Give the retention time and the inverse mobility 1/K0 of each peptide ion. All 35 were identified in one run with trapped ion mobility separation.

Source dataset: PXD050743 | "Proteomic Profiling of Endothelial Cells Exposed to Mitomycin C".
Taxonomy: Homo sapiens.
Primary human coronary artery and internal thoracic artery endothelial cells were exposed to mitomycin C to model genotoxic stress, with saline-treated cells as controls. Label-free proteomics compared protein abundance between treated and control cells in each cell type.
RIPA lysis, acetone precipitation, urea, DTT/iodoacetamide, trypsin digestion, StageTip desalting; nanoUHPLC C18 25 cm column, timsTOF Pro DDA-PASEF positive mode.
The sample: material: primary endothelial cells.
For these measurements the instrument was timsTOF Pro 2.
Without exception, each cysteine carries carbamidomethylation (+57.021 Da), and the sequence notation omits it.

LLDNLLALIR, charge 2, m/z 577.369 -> 1/K0 0.901, RT 61.7 min
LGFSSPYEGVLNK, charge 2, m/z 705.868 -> 1/K0 1.000, RT 38.3 min
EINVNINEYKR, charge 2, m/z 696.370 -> 1/K0 1.015, RT 20.6 min
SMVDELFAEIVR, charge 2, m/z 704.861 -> 1/K0 0.978, RT 61.7 min
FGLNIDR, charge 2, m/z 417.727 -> 1/K0 0.769, RT 26.5 min
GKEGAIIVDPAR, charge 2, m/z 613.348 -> 1/K0 0.952, RT 16.7 min
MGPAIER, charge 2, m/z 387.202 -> 1/K0 0.738, RT 11.9 min
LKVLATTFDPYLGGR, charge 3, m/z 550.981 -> 1/K0 0.829, RT 44.1 min
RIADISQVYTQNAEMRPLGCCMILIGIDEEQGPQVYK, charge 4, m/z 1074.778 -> 1/K0 1.181, RT 55.6 min
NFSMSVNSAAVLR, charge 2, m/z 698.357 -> 1/K0 0.970, RT 37.1 min
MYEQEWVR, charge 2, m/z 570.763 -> 1/K0 0.894, RT 21.9 min
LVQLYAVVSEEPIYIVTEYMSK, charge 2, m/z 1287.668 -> 1/K0 1.363, RT 63.4 min
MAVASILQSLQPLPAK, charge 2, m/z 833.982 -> 1/K0 1.115, RT 58.5 min
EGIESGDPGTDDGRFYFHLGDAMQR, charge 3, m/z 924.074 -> 1/K0 1.004, RT 40.9 min
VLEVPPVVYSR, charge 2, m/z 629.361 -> 1/K0 0.941, RT 38.8 min
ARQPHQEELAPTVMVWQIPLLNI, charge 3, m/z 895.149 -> 1/K0 0.978, RT 62.8 min
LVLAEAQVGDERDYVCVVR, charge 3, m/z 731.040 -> 1/K0 0.977, RT 38.3 min
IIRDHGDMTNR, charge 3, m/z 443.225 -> 1/K0 0.776, RT 6.7 min
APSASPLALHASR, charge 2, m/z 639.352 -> 1/K0 0.997, RT 17.0 min
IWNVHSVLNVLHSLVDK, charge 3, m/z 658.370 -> 1/K0 0.932, RT 60.9 min
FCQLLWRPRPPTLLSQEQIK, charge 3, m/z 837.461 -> 1/K0 0.999, RT 45.8 min
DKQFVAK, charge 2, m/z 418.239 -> 1/K0 0.782, RT 7.1 min
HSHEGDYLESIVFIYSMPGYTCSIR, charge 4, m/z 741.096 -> 1/K0 0.992, RT 58.3 min
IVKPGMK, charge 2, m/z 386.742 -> 1/K0 0.768, RT 7.6 min
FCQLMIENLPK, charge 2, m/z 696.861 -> 1/K0 0.986, RT 42.6 min
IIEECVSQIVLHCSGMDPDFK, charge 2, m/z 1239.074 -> 1/K0 1.368, RT 49.9 min
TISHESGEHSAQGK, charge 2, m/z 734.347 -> 1/K0 1.040, RT 2.6 min
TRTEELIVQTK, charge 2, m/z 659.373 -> 1/K0 1.006, RT 14.9 min
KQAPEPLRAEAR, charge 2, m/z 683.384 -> 1/K0 0.993, RT 8.1 min
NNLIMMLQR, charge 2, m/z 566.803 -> 1/K0 0.883, RT 41.9 min
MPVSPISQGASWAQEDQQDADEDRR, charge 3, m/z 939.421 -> 1/K0 1.014, RT 31.6 min
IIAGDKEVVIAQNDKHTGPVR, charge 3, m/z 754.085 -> 1/K0 1.024, RT 16.2 min
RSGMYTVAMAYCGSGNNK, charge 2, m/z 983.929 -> 1/K0 1.151, RT 22.0 min
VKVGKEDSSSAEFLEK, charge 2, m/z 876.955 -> 1/K0 1.089, RT 15.8 min
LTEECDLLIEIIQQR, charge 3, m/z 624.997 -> 1/K0 0.877, RT 59.6 min